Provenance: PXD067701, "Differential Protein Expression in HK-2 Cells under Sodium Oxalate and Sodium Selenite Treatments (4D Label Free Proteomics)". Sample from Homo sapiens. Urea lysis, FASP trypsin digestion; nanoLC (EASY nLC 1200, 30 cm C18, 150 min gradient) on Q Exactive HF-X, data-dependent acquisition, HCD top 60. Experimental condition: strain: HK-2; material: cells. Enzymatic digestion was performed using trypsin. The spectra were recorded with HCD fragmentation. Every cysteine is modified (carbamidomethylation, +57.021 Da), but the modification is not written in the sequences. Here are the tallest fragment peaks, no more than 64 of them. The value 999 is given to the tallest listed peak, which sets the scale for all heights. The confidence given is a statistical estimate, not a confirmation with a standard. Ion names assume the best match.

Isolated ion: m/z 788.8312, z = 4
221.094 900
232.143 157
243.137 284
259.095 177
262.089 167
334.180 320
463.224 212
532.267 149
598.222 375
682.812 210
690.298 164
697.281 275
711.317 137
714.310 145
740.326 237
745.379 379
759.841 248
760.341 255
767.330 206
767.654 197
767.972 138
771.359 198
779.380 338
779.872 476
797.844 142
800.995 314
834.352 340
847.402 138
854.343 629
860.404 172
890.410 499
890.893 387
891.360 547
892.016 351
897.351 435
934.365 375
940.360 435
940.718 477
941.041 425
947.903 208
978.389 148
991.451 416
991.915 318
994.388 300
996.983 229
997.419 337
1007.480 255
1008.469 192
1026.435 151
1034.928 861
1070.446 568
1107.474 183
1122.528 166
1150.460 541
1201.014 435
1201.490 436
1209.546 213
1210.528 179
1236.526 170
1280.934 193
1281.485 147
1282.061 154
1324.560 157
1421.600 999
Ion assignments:
598.222 → y(4)
697.281 → y(5)
834.352 → y(6)
994.388 → y(7)
1107.474 → y(8)
1236.526 → y(9)
682.812 → y(10)^2
740.326 → y(11)^2
797.844 → y(12)^2
890.410 → y(14)^2
947.903 → y(15)^2
1034.928 → y(17)^2
690.298 → y(17)^3
1070.446 → y(18)^2
1150.460 → y(19)^2
767.330 → y(19)^3
1201.014 → y(20)^2
800.995 → y(20)^3
854.343 → y(21)^3
897.351 → y(22)^3
940.360 → y(23)^3
221.094 → b(2)
334.180 → b(3)
463.224 → b(4)
1026.435 → y(17)-NH3^2
Best match: YGLEECTCASSDGKDDKELCHVCCMK 0.99
Mods: only the fixed ones | Formula: C124H198N36O48S6 | Calculated mass: 3151.2483 Da | Error: +15.0 ppm | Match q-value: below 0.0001 | Observed mass: 3151.296 Da